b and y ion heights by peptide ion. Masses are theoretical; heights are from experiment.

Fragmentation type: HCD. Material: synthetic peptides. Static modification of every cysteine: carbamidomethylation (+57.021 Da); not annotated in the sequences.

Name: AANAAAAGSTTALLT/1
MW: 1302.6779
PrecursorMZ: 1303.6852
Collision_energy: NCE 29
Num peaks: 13
143.08 39 b2
257.12 297 b3
328.16 505 b4
399.20 747 b5
470.24 999 b6
541.27 828 b7
598.29 763 b8
685.33 619 b9
834.46 130 y9
887.42 402 b11
958.46 713 b12
1071.54 698 b13
1184.63 274 b14

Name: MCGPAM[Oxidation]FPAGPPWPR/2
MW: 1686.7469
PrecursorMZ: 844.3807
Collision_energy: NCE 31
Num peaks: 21
175.12 48 y1
272.17 164 y2
292.08 70 b2
349.10 57 b3
458.25 10 y3
517.19 18 b5
555.30 42 y4
652.36 180 y5
664.23 37 b6
670.33 102 y12++
698.85 74 y13++
709.38 160 y6
778.86 30 y14++
780.42 87 y7
811.29 40 b7
877.47 999 y8
1024.54 410 y9
1171.57 71 y10
1242.61 44 y11
1339.66 40 y12
1396.68 88 y13

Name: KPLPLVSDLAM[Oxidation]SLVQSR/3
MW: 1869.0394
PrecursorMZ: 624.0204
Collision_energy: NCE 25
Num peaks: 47
175.12 40 y1
195.61 4 y3++
226.15 31 b2
245.14 18 y4++
262.15 155 y2
301.68 20 y5++
324.73 18 b6++
339.24 119 b3
345.20 40 y6++
368.24 9 b7++
390.21 401 y3
418.72 358 y7++
425.76 113 b8++
436.29 9 b4
454.24 157 y8++
482.30 134 b9++
489.28 999 y4
510.78 40 y9++
517.82 240 b10++
549.38 66 b5
568.29 11 y10++
591.33 273 b11++
602.36 319 y5
611.81 25 y11++
634.85 228 b12++
648.44 132 b6
661.34 4 y12++
689.39 789 y6
691.39 123 b13++
735.48 30 b7
740.93 51 b14++
766.41 42 y14++
804.96 16 b15++
822.95 17 y15++
836.43 474 y7
848.47 10 b16++
850.50 259 b8
871.48 5 y16++
907.47 164 y8
963.59 232 b9
1020.55 15 y9
1034.62 271 b10
1181.66 33 b11
1222.61 13 y11
1268.69 26 b12
1381.78 11 b13
1480.84 3 b14